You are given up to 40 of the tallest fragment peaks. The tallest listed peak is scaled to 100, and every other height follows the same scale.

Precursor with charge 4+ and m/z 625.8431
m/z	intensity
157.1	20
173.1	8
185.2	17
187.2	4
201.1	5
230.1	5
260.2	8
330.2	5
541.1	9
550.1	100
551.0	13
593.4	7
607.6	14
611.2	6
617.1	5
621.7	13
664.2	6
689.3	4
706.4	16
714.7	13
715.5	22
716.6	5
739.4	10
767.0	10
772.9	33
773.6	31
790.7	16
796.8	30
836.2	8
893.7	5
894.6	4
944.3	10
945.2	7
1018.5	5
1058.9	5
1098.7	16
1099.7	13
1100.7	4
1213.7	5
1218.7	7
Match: IATVTKTN(+0.98)GSVTIDPGTQPTKELK
Est. probability: 0.65
Not ruled out: IATVTKTNGSVTIDPGTQ(+0.98)PTKELK (prob. 0.15)
Measured neutral mass: 2499.343 Da
Peak labels for the first candidate: 260.2 = y2, 1098.7 = y10, 550.1 = y10++, 1213.7 = y11, 607.6 = y11++, 664.2 = y12++, 714.7 = y13++, 836.2 = y16++, 944.3 = y18++, 1058.9 = y20++, 739.4 = y21+++, 772.9 = y22+++, 796.8 = y23+++, 185.2 = b2, 157.1 = a2, 715.5 = y6 or b7, 621.7 = precursor-H2O++++, 1099.7 = y10 iso1

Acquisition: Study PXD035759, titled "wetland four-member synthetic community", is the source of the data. Sample conditions: organism: Ruminiclostridium cellulolyticum + Desulfovibrio vulgaris + Methanospirillum hungatei + Methanosaeta concilii; strain: H10 + Hildenborough + JF-1 + GP6; material: cells (quad-culture cell pellet); medium: modified VM medium with 10 g/L cellulose. Cleaved with trypsin. The fragmentation method was HCD, and the measurements were made on LTQ Orbitrap Elite. Fragment masses are of low resolution, good to about 0.5 m/z.